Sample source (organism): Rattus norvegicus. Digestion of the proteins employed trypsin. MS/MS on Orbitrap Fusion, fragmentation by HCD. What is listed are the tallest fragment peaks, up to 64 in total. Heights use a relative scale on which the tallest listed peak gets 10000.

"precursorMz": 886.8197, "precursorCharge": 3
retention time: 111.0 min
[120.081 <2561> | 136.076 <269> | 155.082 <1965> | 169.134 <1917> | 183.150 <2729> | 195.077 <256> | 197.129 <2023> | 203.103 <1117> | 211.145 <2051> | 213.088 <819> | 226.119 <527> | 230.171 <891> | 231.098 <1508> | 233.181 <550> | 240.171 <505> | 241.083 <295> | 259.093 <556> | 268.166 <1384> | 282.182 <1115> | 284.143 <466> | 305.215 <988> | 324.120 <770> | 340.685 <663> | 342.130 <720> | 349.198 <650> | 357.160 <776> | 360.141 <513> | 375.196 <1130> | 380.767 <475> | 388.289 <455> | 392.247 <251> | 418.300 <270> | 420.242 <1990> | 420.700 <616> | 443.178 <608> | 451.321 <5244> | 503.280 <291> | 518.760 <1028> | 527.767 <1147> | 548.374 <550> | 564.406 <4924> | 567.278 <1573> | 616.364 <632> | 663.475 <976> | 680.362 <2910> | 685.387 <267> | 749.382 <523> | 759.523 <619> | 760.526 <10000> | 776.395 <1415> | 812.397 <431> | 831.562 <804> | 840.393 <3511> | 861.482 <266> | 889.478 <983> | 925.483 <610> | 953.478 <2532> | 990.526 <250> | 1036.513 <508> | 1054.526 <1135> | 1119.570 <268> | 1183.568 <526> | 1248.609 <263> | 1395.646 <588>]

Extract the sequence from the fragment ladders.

Given a precursor m/z of 886.8197 and a charge of 3+, the neutral mass equals 2657.437 Da.

Reading from the C-terminal end, the y series starts at water plus a proton (19.018):
y1 451.321: +432.303 = K(+304.21)
y2 564.406: +113.085 = L/I
y3 663.475: +99.069 = V
y4 760.526: +97.051 = P
y5 831.562: +71.036 = A
Step from the last y ion to MH+: 1826.88 = an open gap

The b ions, taken from the N-terminus, build up from a proton (1.007):
b1 420.242: +419.235 = D with the terminal +304.21
b2 567.278: +147.036 = M(+15.99)
b3 680.362: +113.084 = L/I
b4 840.393: +160.031 = C(+57.02)
b5 953.478: +113.085 = L/I
b6 1054.526: +101.048 = T
b7 1183.568: +129.042 = E

Between the cleavages of b 1183.568 and y 831.562, by the precursor mass: 644.32 = an open gap

Reading, N- to C-terminus: (+304.21)-DM(+15.99)LC(+57.02)LTE(644.32 Da)APVLK(+304.21) (unresolved stretches are given as masses). Mass does not tell L from I, so L stands for either.

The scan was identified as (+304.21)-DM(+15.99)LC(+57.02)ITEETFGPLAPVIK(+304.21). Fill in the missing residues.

Gap 644.32 -> ETFGPL (644.317)
Calculated mass 2657.431 Da; observed 2657.437 Da.

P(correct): 0.99
Ion assignments: y1 at 451.321; y2 at 564.406; y3 at 663.475; y4 at 760.526; y4^2 at 380.767; y5 at 831.562; b1 at 420.242; b2 at 567.278; b3 at 680.362; b4 at 840.393; b5 at 953.478; b6 at 1054.526; b7 at 1183.568; b2-CH4SO at 503.280; b3-CH4SO at 616.364; b4-CH4SO at 776.395; b5-CH4SO at 889.478; b6-CH4SO at 990.526; b6-H2O at 1036.513; b7-CH4SO at 1119.570; b8-CH4SO at 1248.609; b9-H2O at 1395.646; a1 at 392.247; a4 at 812.397; a5 at 925.483; int. GP at 155.082; int. PV-CO at 169.134; int. PL-CO at 183.150; int. PV at 197.129; int. TE-CO at 203.103; int. PL at 211.145; int. TE-H2O at 213.088; int. TE at 231.098; int. EE-H2O at 241.083; int. EE at 259.093; int. GPL at 268.166; int. PLA at 282.182; int. TEE-H2O at 342.130; int. TEE at 360.141; immonium F at 120.081; intact tag at 305.215